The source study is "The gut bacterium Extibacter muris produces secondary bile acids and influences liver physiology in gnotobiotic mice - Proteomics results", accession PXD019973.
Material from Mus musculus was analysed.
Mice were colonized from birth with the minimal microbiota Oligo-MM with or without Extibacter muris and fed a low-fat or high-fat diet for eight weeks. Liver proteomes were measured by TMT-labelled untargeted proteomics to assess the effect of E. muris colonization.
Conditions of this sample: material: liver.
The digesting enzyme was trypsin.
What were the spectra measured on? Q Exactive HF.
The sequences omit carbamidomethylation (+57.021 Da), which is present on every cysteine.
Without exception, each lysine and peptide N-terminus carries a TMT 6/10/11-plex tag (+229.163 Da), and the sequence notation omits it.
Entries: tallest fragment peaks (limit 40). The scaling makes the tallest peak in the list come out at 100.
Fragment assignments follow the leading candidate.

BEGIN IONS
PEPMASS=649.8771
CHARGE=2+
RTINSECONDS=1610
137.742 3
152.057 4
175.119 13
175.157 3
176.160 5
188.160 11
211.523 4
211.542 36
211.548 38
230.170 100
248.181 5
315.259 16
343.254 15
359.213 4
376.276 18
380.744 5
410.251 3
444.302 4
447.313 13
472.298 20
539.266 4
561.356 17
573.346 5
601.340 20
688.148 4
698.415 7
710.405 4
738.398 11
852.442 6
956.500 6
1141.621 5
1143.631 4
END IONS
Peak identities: y1 +K 376.276 | y2 +A 447.313 | y3 +N 561.356 | y4 +H 698.415 | y6 +EE 956.500 | b1 +I 343.254 | b2 +E 472.298 | b3 +E 601.340 | b4 +H 738.398 | b5 +N 852.442 | a1 315.259 | a2 444.302 | a3 573.346 | a4 710.405 | cleaved tag 230.170
Match: IEEHNAK [0.99]
PTMs: only the fixed ones; Chemical formula: C51[13C]8H97N13[15N]2O17; Calculated monoisotopic mass: 1297.7396 Da; Bond coverage: 6 of 6; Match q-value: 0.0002; Protein: Ketohexokinase (Khk, P97328); Protein positions: 153-159; Species: Mus musculus; Precursor neutral mass: 1297.740 Da; Order not shown by the fragments: none